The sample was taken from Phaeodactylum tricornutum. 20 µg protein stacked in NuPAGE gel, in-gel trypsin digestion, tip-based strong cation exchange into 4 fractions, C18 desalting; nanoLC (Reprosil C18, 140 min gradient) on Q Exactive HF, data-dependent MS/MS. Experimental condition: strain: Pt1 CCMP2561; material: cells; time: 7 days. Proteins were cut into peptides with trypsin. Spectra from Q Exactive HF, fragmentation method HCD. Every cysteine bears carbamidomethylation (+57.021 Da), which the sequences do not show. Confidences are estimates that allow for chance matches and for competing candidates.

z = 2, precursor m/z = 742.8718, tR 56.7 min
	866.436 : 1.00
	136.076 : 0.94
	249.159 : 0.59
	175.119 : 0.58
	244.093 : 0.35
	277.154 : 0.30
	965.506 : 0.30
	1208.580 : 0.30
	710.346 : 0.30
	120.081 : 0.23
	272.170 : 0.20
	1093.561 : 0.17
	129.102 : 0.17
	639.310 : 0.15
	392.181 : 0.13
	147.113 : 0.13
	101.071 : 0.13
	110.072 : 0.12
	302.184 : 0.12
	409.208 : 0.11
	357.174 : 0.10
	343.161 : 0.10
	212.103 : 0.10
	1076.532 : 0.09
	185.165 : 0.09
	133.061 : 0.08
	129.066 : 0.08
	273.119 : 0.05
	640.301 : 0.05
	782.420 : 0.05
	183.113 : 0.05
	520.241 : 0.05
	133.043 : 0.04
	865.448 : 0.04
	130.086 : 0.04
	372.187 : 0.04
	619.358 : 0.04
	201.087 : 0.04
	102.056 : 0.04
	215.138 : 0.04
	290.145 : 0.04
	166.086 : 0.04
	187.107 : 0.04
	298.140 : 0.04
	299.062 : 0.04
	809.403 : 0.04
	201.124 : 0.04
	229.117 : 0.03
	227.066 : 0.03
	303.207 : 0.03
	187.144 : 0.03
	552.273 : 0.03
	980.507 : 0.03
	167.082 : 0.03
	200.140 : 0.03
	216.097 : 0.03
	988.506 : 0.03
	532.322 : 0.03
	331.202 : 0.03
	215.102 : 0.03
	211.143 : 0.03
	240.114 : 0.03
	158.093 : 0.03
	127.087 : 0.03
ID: YLDQVGVASYVDR (0.99)
Modifications: none
Share of listed intensity explained: 71%
Cleavages seen: 9 of 12
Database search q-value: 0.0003
Protein match: enoyl-CoA hydratase (PTTT1_LOCUS37933, A0A8J9SSE8)
Residues: 641-653
Observed mass: 1483.729 Da
Order not shown by the fragments: Y1-L2, G6-V7, Y10-V11
Interpreted peaks: 101.071 is imm(Q); 136.076 is imm(Y); 158.093 is y1-NH3; 175.119 is y1; 187.107 is int VD-CO; 201.124 is int LD-CO; 215.102 is int VD; 216.097 is int DQ-CO; 229.117 is int LD; 244.093 is int DQ; 249.159 is a2; 273.119 is y2-NH3; 277.154 is b2; 290.145 is y2; 343.161 is int DQV; 357.174 is int LDQ; 372.187 is y3-NH3; 392.181 is b3; 520.241 is b4; 552.273 is y4; 639.310 is y5; 710.346 is y6; 866.436 is y8; 965.506 is y9; 1076.532 is y10-NH3; 1093.561 is y10; 1208.580 is y11